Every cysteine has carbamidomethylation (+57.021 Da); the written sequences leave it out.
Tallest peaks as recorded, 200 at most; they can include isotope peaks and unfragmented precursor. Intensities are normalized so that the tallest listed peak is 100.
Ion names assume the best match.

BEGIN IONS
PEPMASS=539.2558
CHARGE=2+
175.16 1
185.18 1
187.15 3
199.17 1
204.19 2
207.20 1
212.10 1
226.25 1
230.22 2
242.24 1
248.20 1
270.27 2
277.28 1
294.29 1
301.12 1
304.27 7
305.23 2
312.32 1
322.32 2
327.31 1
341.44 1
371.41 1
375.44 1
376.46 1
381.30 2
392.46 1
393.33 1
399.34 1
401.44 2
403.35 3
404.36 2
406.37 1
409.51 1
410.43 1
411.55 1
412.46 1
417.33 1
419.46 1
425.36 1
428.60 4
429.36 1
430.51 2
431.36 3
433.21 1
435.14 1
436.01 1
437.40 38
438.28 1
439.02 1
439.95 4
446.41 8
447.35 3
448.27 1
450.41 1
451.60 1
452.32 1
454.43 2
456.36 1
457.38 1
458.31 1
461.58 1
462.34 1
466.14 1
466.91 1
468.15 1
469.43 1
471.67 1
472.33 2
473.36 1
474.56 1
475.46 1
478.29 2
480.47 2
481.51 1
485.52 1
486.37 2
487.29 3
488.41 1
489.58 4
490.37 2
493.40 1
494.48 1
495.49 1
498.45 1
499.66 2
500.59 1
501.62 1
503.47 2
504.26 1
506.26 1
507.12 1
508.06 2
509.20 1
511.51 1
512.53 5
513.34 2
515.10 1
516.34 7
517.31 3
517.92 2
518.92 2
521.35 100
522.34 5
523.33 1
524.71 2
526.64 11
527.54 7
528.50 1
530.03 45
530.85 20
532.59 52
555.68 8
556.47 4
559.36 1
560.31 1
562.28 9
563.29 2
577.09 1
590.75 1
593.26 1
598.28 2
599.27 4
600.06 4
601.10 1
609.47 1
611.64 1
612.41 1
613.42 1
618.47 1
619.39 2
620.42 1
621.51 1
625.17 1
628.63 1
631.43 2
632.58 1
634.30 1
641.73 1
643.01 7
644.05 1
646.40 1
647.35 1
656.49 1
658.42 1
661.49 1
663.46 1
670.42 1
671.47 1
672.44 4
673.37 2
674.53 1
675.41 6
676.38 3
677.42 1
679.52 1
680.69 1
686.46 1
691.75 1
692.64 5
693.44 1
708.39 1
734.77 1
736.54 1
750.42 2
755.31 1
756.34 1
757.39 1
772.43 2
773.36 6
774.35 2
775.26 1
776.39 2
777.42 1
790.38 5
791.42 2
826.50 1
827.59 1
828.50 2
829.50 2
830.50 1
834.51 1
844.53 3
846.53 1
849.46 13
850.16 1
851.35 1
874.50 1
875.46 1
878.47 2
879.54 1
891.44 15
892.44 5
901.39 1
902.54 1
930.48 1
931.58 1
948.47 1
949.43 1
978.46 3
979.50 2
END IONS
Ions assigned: 562.28 y5+; 675.41 y6+; 790.38 y7+; 891.44 y8+; 978.46 y9+; 403.35 b4+; 516.34 b5+; 773.36 y7-NH3+; 437.40 y8-H2O++; 530.03 p-H2O++; 517.31 b5+ 13C; 563.29 y5+ 13C; 676.38 y6+ 13C; 774.35 y7-NH3+ 13C; 791.42 y7+ 13C; 892.44 y8+ 13C; 979.50 y9+ 13C
Ranking:
1. VSTDIDNEGK 0.99
Chemical formula: C43H72N12O20 | Precursor error: -1.4 ppm | Cleavages seen: 5 of 9 | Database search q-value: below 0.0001 | Observed mass: 1076.497 Da | Residues whose order the peaks leave open: D6-K10

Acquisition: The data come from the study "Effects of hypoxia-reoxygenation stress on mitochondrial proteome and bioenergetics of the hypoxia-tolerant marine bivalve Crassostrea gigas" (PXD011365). Sample organism: Magallana gigas. Digestion of the proteins employed trypsin. Low-resolution MS/MS; allow 0.5 m/z on fragment masses.